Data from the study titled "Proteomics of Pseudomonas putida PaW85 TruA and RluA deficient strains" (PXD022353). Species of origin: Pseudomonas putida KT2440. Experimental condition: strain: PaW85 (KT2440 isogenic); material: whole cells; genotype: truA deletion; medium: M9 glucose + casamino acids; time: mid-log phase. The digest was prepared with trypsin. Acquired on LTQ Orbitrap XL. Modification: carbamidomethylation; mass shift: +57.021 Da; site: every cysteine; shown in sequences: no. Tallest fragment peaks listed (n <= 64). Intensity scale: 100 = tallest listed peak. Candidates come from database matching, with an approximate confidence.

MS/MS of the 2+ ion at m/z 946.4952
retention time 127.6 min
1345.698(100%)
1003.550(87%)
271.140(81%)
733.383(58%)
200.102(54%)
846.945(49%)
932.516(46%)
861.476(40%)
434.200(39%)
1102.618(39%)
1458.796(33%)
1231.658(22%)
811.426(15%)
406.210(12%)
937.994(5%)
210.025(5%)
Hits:
* AQAYINEVAAKGETIASR - 99%
Mods: none; Molecular formula: C81H134N24O28; Mass error: -2.2 ppm; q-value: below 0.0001; Protein match: Transketolase (tktA, Q88D62); Precursor neutral mass: 1890.976 Da; Residues whose order the peaks leave open: A1-Q2, I5-N6, G12-R18
Identified fragments: 200.10: b2; 271.14: b3; 406.21: a4; 434.20: b4; 733.38: y7; 811.43: y15²⁺; 846.95: y16²⁺; 861.48: y8; 932.52: y9; 937.99: prec-NH3²⁺; 1003.55: y10; 1102.62: y11; 1231.66: y12; 1458.80: y14